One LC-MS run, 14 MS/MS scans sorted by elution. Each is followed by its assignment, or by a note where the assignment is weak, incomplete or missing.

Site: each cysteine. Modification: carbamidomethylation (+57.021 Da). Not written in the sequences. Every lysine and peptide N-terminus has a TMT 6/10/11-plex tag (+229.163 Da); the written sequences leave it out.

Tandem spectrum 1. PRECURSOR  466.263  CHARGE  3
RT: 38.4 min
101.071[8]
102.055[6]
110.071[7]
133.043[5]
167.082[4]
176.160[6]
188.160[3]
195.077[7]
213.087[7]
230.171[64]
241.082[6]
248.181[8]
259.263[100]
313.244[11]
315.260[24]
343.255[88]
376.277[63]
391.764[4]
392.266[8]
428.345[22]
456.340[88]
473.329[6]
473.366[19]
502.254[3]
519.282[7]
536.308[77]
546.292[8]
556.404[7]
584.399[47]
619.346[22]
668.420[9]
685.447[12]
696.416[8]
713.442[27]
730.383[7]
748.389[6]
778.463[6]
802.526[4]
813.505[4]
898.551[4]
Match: LIQEM(ox)CK selected as M+1
Conf.: 0.99
Marked peaks: 376.28 y1, 536.31 y2, 343.26 b1, 456.34 b2, 584.40 b3, 713.44 b4, 519.28 y2-NH3, 619.35 y3-CH4SO, 748.39 y4-CH4SO, 696.42 b4-NH3, 315.26 a1, 428.35 a2, 556.40 a3, 685.45 a4, 101.07 imm(Q), 102.06 imm(E), 133.04 imm(C(cam)), 230.17 cleaved tag

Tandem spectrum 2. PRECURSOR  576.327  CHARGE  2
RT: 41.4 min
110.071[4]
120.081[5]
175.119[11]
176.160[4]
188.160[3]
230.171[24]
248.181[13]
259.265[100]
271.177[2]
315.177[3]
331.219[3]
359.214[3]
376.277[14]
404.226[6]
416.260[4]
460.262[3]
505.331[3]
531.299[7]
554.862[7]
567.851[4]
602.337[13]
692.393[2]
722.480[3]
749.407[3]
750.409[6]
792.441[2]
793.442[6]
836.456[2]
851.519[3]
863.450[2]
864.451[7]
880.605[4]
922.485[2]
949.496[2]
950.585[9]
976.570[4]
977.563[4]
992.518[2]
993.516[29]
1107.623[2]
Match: ETAAFNLR selected as M+1
Conf.: 0.99
Marked peaks: 175.12 y1, 792.44 y7, 359.21 b1, 460.26 b2, 531.30 b3, 602.34 b4, 749.41 b5, 863.45 b6, 271.18 y2-NH3, 331.22 a1, 120.08 imm(F), 230.17 cleaved tag, 750.41 b5 iso1, 793.44 y7 iso1, 864.45 b6 iso1

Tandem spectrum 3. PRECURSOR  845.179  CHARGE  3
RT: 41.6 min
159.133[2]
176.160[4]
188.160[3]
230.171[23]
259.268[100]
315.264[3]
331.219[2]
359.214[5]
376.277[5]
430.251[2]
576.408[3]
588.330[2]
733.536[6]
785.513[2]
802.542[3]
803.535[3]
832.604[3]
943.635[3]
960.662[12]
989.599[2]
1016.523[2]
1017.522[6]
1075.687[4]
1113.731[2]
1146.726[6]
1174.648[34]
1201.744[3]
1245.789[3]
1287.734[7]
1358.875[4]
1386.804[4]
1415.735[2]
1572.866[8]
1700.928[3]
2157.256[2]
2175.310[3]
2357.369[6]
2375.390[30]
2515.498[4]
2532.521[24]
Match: EAGKTNDLVADQVKK selected as M+1
Conf.: 0.99
Marked peaks: 376.28 y1, 733.54 y2, 832.60 y3, 960.66 y4, 1075.69 y5, 1146.73 y6, 1245.79 y7, 1358.88 y8, 359.21 b1, 430.25 b2, 1174.65 b7, 1287.73 b8, 1386.80 b9, 1572.87 b11, 1700.93 b12, 2157.26 b14, 943.64 y4-NH3, 331.22 a1, 2532.52 p, 230.17 cleaved tag

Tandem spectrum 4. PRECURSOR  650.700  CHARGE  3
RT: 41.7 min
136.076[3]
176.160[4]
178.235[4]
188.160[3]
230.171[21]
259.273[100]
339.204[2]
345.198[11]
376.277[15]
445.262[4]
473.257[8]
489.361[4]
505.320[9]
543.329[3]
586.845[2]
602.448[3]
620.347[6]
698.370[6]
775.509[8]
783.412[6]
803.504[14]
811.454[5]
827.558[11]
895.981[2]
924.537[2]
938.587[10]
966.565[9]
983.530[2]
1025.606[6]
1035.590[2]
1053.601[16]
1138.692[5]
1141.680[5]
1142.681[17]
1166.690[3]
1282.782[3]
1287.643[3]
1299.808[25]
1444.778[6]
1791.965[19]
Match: KSEYSLYDEK selected as M+1
Conf.: 0.99
Marked peaks: 376.28 y1, 505.32 y2, 620.35 y3, 783.41 y4, 983.53 y6, 803.50 b3, 966.57 b4, 1053.60 b5, 1166.69 b6, 1444.78 b8, 1035.59 b5-H2O, 775.51 a3, 1025.61 a5, 1138.69 a6, 136.08 imm(Y), 230.17 cleaved tag

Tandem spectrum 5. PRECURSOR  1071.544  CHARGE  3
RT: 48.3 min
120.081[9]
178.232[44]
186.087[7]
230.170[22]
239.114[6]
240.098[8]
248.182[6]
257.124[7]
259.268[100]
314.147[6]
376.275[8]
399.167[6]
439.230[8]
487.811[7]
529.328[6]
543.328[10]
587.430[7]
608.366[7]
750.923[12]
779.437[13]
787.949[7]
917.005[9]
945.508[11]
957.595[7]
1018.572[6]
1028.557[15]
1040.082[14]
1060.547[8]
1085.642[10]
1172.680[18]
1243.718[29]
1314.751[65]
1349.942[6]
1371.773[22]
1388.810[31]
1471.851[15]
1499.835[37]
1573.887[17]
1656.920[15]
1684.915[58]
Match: KQNQQSAAGQGQFGTEFASETNAQQV
Conf.: 0.90
Marked peaks: 587.43 b1, 957.60 b4, 1085.64 b5, 543.33 b5++, 1172.68 b6, 1243.72 b7, 1314.75 b8, 1371.77 b9, 1499.84 b10, 1684.92 b12, 1656.92 a12, 257.12 int AGQ, 314.15 int QGQ, 120.08 imm(F), 230.17 cleaved tag

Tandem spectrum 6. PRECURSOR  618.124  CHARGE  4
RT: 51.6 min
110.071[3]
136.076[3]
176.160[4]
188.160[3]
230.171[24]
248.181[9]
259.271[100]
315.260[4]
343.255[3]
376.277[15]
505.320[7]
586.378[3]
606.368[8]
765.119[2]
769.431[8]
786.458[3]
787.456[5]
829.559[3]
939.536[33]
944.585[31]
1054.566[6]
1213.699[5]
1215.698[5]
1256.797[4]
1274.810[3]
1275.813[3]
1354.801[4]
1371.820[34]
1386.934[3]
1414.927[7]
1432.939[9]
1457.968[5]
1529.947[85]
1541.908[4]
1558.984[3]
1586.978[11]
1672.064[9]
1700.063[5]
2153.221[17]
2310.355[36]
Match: IKEDIKN(deam)GIYTEK selected as M+1
Conf.: 0.90
Marked peaks: 376.28 y1, 505.32 y2, 606.37 y3, 769.43 y4, 939.54 y6, 1054.57 y7, 343.26 b1, 829.56 b3, 944.59 b4, 1414.93 b6, 1529.95 b7, 1586.98 b8, 1700.06 b9, 315.26 a1, 1386.93 a6, 1558.98 a8, 1672.06 a9, 586.38 int DIK, 136.08 imm(Y), 230.17 cleaved tag

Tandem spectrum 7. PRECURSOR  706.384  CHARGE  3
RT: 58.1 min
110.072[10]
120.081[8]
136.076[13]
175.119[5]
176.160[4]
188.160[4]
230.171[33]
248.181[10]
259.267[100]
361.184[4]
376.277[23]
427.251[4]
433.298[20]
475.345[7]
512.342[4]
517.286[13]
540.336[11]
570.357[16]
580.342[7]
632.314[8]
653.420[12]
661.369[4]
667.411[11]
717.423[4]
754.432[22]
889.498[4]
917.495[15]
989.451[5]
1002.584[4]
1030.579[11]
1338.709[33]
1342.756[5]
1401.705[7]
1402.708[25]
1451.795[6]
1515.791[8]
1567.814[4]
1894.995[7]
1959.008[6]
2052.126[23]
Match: M(ox)NLIPTVIEQTN(deam)RGER
Conf.: 0.50
Close rivals: M(ox)NLIPTVIEQTNRGER selected as M+1 (0.20)
The extra dalton could be deamidation or an isotope peak.
Marked peaks (best match): 175.12 y1, 361.18 y3, 517.29 y4, 632.31 y5, 717.42 b4, 427.25 b2-CH4SO, 540.34 b3-CH4SO, 653.42 b4-CH4SO, 230.17 cleaved tag

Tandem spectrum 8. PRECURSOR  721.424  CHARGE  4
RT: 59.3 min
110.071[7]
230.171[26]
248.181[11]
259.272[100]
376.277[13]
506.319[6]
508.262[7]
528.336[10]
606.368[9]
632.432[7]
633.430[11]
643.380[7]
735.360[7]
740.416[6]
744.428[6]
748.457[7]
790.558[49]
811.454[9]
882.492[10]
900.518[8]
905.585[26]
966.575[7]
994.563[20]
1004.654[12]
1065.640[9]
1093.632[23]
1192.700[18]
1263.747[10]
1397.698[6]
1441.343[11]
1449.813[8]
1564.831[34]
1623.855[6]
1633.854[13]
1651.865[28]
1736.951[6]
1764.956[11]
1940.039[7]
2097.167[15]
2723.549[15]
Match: YDKEVVAGEDSLIVN(deam)GKK selected as M+1
Conf.: 0.90
Marked peaks: 376.28 y1, 790.56 y3, 905.59 y4, 1004.65 y5, 508.26 b2, 994.56 b4, 1093.63 b5, 1192.70 b6, 1263.75 b7, 1449.81 b9, 1564.83 b10, 1651.87 b11, 1764.96 b12, 1633.85 b11-H2O, 966.58 a4, 1065.64 a5, 1736.95 a12, 1441.34 p++, 230.17 cleaved tag

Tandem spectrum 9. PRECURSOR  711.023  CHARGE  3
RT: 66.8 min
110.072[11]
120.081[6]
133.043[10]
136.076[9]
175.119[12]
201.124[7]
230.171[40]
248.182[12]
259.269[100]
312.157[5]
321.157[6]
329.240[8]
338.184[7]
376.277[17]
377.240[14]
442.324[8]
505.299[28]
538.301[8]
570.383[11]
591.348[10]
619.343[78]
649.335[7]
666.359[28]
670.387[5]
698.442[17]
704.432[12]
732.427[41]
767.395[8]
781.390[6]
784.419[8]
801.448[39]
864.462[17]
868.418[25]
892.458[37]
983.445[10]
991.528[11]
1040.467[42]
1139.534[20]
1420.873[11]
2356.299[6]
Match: FQNLCVVGDSDQSIYR selected as M+1
Conf.: 0.99
Marked peaks: 175.12 y1, 338.18 y2, 538.30 y4, 666.36 y5, 781.39 y6, 868.42 y7, 983.45 y8, 1040.47 y9, 1139.53 y10, 377.24 b1, 505.30 b2, 619.34 b3, 732.43 b4, 892.46 b5, 991.53 b6, 321.16 y2-NH3, 649.34 y5-NH3, 591.35 a3, 704.43 a4, 864.46 a5, 201.12 int SI, 120.08 imm(F), 133.04 imm(C(cam)), 136.08 imm(Y), 230.17 cleaved tag

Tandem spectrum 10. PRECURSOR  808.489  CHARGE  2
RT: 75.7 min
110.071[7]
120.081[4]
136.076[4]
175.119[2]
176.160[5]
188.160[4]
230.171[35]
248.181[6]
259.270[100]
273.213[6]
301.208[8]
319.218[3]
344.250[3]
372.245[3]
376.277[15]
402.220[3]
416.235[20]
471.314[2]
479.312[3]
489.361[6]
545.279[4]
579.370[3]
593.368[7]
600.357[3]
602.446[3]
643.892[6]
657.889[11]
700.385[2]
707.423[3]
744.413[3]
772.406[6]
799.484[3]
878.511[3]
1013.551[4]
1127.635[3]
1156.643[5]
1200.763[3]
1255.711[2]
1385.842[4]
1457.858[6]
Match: ADELNLQILK selected as M+1
Conf.: 0.55
Close rivals: ADELNLQ(deam)ILK (0.35)
The extra dalton could be deamidation or an isotope peak.
Marked peaks (best match): 376.28 y1, 489.36 y2, 602.45 y3, 301.21 b1, 416.24 b2, 545.28 b3, 772.41 b5, 1013.55 b7, 273.21 a1, 744.41 a5, 799.48 p-NH3++, 230.17 cleaved tag

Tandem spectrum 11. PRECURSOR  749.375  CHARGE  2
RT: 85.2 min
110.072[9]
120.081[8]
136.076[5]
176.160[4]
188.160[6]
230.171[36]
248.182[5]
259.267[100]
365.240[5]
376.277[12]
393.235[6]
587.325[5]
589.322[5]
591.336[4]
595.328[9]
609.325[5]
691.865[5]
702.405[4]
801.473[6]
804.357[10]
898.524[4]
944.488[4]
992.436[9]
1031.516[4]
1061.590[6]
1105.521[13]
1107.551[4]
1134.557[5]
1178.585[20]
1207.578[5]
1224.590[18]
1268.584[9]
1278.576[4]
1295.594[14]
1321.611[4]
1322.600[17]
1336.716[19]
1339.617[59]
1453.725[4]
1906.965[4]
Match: YLSTPLYQFD plus a sodium ion in place of a proton (+21.982 Da), site not determined
Conf.: 0.30
Marked peaks: 804.36 y6, 992.44 y8, 1105.52 y9, 393.24 b1, 365.24 a1, 120.08 imm(F), 136.08 imm(Y), 230.17 cleaved tag

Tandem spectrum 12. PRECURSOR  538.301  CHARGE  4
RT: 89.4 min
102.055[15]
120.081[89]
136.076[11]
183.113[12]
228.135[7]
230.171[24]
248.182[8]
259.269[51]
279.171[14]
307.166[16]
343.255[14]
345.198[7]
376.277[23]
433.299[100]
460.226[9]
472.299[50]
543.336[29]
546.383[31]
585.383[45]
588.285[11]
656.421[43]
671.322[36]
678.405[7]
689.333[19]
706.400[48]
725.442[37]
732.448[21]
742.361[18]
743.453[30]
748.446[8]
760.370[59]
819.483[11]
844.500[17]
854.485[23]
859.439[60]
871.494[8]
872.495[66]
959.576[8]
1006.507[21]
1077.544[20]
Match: N(deam)DQTAVFALGGLGEIGK selected as M+1
Conf.: 0.75
Marked peaks: 376.28 y1, 433.30 y2, 546.38 y3, 732.45 y5, 959.58 y8, 345.20 b1, 460.23 b2, 588.29 b3, 689.33 b4, 760.37 b5, 859.44 b6, 1006.51 b7, 1077.54 b8, 671.32 b4-H2O, 742.36 b5-H2O, 228.14 int LGG, 102.06 imm(E), 120.08 imm(F), 230.17 cleaved tag

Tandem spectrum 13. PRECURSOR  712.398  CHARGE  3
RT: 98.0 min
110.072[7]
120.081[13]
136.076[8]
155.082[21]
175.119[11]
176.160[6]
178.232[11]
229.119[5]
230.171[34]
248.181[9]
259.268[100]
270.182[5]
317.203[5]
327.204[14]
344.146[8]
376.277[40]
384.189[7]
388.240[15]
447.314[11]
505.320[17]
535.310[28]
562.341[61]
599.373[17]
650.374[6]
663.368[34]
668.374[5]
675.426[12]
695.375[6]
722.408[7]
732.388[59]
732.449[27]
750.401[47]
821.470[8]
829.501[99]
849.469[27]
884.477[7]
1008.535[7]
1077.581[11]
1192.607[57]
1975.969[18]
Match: SAFQSVLDDIPGIGEK selected as M+1
Conf.: 0.99
Marked peaks: 376.28 y1, 505.32 y2, 562.34 y3, 675.43 y4, 732.45 y5, 829.50 y6, 317.20 b1, 388.24 b2, 535.31 b3, 663.37 b4, 750.40 b5, 849.47 b6, 1077.58 b8, 1192.61 b9, 732.39 b5-H2O, 722.41 a5, 821.47 a6, 155.08 int PG, 229.12 int LD, 344.15 int LDD, 120.08 imm(F), 230.17 cleaved tag

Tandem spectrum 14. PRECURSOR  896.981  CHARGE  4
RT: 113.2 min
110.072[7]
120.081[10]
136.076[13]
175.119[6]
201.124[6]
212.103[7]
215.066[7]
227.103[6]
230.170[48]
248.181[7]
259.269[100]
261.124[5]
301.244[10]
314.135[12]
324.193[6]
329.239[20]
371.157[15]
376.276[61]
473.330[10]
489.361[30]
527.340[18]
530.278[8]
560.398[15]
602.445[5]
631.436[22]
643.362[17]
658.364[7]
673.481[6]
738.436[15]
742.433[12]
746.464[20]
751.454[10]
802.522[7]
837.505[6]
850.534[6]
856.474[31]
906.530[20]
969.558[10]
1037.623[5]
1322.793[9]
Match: GGGEIVNLLGN(deam)GSAYYAPAASLTEM(ox)VEAILK selected as M+1
Conf.: 0.85
Close rivals: GGGEIVNLLGNGSAYYAPAASLTEM(ox)VEAILK selected as M+2 (0.05)
The extra dalton could be deamidation or an isotope peak.
Marked peaks (best match): 376.28 y1, 489.36 y2, 602.45 y3, 673.48 y4, 802.52 y5, 530.28 b4, 643.36 b5, 742.43 b6, 856.47 b7, 969.56 b8, 136.08 imm(Y), 230.17 cleaved tag

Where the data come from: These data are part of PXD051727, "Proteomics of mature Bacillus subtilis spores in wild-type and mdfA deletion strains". The origin of the sample is Bacillus subtilis PY79. Experimental condition: strain: PY79; material: mature spores; extract: high pH reversed-phase peptide fraction; fraction: 4. Digestion: trypsin. Note that the instrument was Orbitrap Fusion.